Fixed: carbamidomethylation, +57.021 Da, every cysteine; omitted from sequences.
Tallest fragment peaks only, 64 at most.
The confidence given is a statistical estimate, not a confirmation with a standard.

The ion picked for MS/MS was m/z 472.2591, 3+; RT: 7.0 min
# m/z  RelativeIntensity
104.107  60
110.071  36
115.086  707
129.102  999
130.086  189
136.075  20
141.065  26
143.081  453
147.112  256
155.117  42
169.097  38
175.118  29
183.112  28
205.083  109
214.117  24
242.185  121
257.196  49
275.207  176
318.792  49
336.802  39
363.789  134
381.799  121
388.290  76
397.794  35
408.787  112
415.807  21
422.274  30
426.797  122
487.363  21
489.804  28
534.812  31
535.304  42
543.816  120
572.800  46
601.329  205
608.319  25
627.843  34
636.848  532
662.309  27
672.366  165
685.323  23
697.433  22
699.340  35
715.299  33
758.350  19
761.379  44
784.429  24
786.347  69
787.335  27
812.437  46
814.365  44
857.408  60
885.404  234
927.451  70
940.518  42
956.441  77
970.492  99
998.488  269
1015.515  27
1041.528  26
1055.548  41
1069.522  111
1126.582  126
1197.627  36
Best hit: AAADQDREAVLKK - very strong
Modifications: none | Precursor mass error: -1.5 ppm | Explained intensity: 61% | Bonds covered: 9 of 12 | Protein: Atypical kinase COQ8A, mitochondrial (Coq8a, Q60936) | Protein's organism: Mus musculus | Observed mass: 1413.755 Da | Residues whose order the peaks leave open: Q5-D6, R7-A9
Assignments: a(2)+ at 115.086, y(1)-H2O+ at 129.102, y(1)-NH3+ at 130.086, b(2)+ at 143.081, y(1)+ at 147.112, b(3)+ at 214.117, LK internal at 242.185, y(2)-H2O+ at 257.196, y(2)+ at 275.207, y(3)+ at 388.290, y(7)++ at 422.274, y(4)+ at 487.363, y(9)-H2O++ at 534.812, y(9)-NH3++ at 535.304, y(9)++ at 543.816, y(10)++ at 601.329, y(11)-H2O++ at 627.843, y(11)++ at 636.848, y(12)++ at 672.366

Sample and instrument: Sample species: Mus musculus. The sample: genotype: wild type; treatment: anti-MCCA antibody pull-down. Protein cleavage by trypsin. Spectra from Q Exactive, fragmentation method HCD.